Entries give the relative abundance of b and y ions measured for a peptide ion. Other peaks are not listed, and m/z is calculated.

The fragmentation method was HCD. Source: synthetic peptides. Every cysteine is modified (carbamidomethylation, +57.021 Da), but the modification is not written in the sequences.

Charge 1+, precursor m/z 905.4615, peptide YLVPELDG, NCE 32
191.066; 6% <y2>
277.155; 37% <b2>
304.150; 16% <y3>
376.223; 4% <b3>
433.193; 4% <y4>
530.246; 100% <y5>
602.318; 1% <b5>
629.314; 10% <y6>

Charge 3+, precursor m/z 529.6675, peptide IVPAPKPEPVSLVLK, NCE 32
147.113; 11% <y1>
213.160; 31% <b2>
260.197; 13% <y2>
359.265; 4% <y3>
378.255; 11% <y7++>
472.349; 2% <y4>
491.303; 17% <y9++>
555.350; 10% <y10++>
558.327; 5% <b11++>
559.381; 13% <y5>
603.876; 58% <y11++>
639.395; 21% <y12++>
658.450; 3% <y6>
687.921; 90% <y13++>
755.503; 24% <y7>
884.545; 3% <y8>
981.598; 100% <y9>
1109.693; 4% <y10>
1115.646; 8% <b11>
1206.746; 8% <y11>
1228.730; 3% <b12>

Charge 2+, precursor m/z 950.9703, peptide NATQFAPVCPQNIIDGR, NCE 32
175.119; 3% <y1>
186.087; 10% <b2>
232.140; 29% <y2>
287.135; 5% <b3>
347.167; 11% <y3>
415.194; 6% <b4>
460.251; 6% <y4>
536.764; 2% <y9++>
562.262; 7% <b5>
573.336; 2% <y5>
633.299; 6% <b6>
634.824; 3% <y11++>
670.343; 2% <y12++>
687.378; 2% <y6>
815.437; 1% <y7>
912.490; 25% <y8>
1072.520; 13% <y9>
1171.589; 3% <y10>
1268.642; 100% <y11>
1339.679; 28% <y12>
1486.747; 16% <y13>
1614.806; 1% <y14>

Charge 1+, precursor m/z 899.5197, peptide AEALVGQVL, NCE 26
132.102; 3% <y1>
201.087; 7% <b2>
231.170; 8% <y2>
272.124; 44% <b3>
359.229; 10% <y3>
385.208; 99% <b4>
416.250; 11% <y4>
484.277; 98% <b5>
515.319; 31% <y5>
541.298; 21% <b6>
628.403; 12% <y6>
669.357; 98% <b7>
699.440; 8% <y7>
768.425; 100% <b8>

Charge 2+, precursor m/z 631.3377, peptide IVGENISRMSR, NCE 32
175.119; 79% <y1>
213.160; 59% <b2>
262.151; 11% <y2>
270.181; 11% <b3>
375.208; 6% <y6++>
393.191; 23% <y3>
399.224; 6% <b4>
432.229; 100% <y7++>
496.751; 4% <y8++>
513.267; 10% <b5>
525.261; 44% <y9++>
626.351; 6% <b6>
636.325; 11% <y5>
749.409; 6% <y6>
863.452; 10% <y7>
869.484; 13% <b8>
1000.524; 9% <b9>
1049.516; 31% <y9>
1087.556; 30% <b10>

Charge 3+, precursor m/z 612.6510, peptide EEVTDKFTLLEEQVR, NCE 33
175.119; 21% <y1>
259.092; 21% <b2>
274.187; 8% <y2>
358.161; 2% <b3>
387.211; 4% <y6++>
402.246; 18% <y3>
531.289; 54% <y4>
631.859; 6% <y10++>
660.331; 100% <y5>
689.372; 4% <y11++>
739.896; 9% <y12++>
773.415; 62% <y6>
789.430; 10% <y13++>
849.399; 1% <b7>
853.952; 2% <y14++>
886.499; 17% <y7>
950.447; 5% <b8>
987.547; 18% <y8>
1063.531; 3% <b9>
1134.615; 14% <y9>

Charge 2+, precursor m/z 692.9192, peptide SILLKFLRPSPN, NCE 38
133.061; 2% <y1>
201.123; 100% <b2>
230.114; 28% <y2>
314.207; 60% <b3>
317.146; 3% <y3>
414.198; 9% <y4>
427.292; 4% <b4>
479.777; 14% <y8++>
486.324; 2% <b8++>
536.319; 6% <y9++>
570.299; 12% <y5>
592.861; 5% <y10++>
683.383; 27% <y6>
702.455; 5% <b6>
815.539; 2% <b7>
830.452; 82% <y7>
958.547; 74% <y8>
971.640; 4% <b8>
1071.631; 40% <y9>
1184.715; 19% <y10>

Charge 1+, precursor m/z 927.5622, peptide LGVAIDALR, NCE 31
175.119; 59% <y1>
270.181; 9% <b3>
288.203; 5% <y2>
341.218; 20% <b4>
359.240; 100% <y3>
454.302; 7% <b5>
474.267; 9% <y4>
569.329; 4% <b6>
587.351; 4% <y5>
640.366; 8% <b7>

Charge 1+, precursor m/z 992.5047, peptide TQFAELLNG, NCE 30
190.082; 11% <y2>
230.114; 100% <b2>
377.182; 63% <b3>
448.219; 39% <b4>
577.262; 51% <b5>
690.346; 45% <b6>

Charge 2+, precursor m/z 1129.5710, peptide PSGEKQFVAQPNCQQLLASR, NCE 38
175.119; 10% <y1>
185.092; 10% <b2>
242.114; 10% <b3>
262.151; 9% <y2>
333.188; 18% <y3>
371.156; 40% <b4>
446.272; 12% <y4>
499.251; 22% <b5>
559.356; 8% <y5>
627.310; 12% <b6>
687.415; 7% <y6>
774.378; 18% <b7>
815.473; 4% <y7>
873.446; 15% <b8>
944.484; 9% <b9>
975.504; 8% <y8>
1072.542; 9% <b10>
1089.547; 4% <y9>
1186.600; 100% <y10>
1314.658; 21% <y11>
1385.695; 48% <y12>
1484.764; 17% <y13>
1631.832; 12% <y14>
1759.891; 5% <y15>